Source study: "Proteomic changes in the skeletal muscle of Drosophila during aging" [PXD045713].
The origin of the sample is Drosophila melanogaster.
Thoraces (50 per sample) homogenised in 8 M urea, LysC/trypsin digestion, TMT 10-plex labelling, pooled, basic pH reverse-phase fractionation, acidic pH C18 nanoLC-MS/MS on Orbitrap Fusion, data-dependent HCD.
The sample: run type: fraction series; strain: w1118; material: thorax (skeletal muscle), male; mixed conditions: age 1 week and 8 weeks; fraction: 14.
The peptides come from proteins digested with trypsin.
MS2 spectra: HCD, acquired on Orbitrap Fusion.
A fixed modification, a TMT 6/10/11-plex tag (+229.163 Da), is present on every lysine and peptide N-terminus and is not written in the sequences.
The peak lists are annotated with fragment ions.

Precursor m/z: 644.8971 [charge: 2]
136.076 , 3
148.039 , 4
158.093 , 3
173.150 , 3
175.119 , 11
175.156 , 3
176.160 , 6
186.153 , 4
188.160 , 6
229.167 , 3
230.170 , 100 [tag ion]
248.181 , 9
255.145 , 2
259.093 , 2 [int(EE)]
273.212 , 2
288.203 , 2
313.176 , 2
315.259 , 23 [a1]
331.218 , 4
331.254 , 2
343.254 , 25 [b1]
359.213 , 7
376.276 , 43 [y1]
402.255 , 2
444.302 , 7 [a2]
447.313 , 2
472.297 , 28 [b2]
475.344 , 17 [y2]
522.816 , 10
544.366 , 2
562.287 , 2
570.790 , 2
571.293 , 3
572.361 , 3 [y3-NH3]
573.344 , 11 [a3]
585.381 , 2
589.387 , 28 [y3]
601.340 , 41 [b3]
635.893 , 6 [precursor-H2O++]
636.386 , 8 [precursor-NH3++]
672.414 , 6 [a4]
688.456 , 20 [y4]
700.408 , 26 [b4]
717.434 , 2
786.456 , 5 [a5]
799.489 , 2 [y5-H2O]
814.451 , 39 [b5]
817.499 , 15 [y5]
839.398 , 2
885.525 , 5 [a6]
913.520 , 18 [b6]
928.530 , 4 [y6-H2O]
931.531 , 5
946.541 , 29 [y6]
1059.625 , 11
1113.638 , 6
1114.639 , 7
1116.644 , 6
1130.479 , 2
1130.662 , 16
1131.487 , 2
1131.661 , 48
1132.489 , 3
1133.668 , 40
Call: IEEVNVK, 0.99
Modified residues: only the fixed ones; Mass error: -0.6 ppm; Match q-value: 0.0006; Protein match: Hulk, isoform F (hlk, E1JGY6); Position in protein: 808-814; Neutral mass: 1287.780 Da